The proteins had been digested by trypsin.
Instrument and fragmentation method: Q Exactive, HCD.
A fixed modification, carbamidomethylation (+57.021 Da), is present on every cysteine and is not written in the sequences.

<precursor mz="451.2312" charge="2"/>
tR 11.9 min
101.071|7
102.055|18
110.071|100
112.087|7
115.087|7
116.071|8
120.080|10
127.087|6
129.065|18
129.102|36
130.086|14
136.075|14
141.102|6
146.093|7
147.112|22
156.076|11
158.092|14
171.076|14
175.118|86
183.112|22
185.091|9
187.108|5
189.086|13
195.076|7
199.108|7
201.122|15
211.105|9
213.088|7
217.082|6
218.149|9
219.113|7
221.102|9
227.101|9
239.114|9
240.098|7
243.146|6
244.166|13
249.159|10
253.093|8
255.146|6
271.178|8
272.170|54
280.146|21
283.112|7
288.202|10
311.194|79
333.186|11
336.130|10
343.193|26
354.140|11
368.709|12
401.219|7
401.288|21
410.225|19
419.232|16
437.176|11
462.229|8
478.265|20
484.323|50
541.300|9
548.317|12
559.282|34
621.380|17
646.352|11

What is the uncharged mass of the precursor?
It comes to 900.448 Da, via (m/z − 1.00728) × 2.

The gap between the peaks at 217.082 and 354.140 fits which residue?
The separation is 137.058, consistent with histidine (H) at residue mass 137.059.

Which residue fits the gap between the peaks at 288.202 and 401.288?
The two peaks differ by 113.086; this matches leucine or isoleucine (L/I), residue mass 113.084.

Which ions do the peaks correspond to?
175.118 y1, 288.202 y2, 401.288 y3, 548.317 y4, 343.193 y5²⁺, 217.082 b2, 354.140 b3, 158.092 y1-NH3, 271.178 y2-NH3, 484.323 y4-CH4SO, 621.380 y5-CH4SO, 311.194 y5-CH4SO²⁺, 336.130 b3-H2O, 437.176 b4-CH4SO, 189.086 a2, 419.232 parent-CH4SO²⁺, 110.071 H immonium, 112.087 R-NH3 immonium

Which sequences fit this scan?
TDHM[+15.9949]IIR (99%)